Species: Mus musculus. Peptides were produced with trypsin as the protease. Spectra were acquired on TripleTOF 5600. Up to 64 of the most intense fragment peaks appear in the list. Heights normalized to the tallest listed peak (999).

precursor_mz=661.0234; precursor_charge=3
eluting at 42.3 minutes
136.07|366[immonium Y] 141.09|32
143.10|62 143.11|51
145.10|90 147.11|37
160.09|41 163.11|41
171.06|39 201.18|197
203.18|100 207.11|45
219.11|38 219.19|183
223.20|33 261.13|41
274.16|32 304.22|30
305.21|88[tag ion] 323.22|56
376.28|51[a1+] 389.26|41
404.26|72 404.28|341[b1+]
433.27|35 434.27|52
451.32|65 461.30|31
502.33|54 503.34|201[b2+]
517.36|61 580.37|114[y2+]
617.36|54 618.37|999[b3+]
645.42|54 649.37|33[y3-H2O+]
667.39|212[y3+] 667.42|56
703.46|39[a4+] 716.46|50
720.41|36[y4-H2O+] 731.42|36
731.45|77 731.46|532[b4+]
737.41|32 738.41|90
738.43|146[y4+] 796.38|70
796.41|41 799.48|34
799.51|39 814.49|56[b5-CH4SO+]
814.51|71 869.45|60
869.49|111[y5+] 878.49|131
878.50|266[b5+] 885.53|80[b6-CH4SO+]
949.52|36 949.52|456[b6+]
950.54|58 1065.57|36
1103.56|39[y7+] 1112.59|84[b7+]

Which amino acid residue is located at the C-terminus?
E = glutamate.

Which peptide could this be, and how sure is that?
1. (itraq8)-VVDLM(ox)AYMASK(itraq8)E, 0.99

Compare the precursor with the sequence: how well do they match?
The m/z calculates to 661.0247, so the error is -1.9 ppm.

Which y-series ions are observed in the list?
y2, y3, y4, y5 and y7.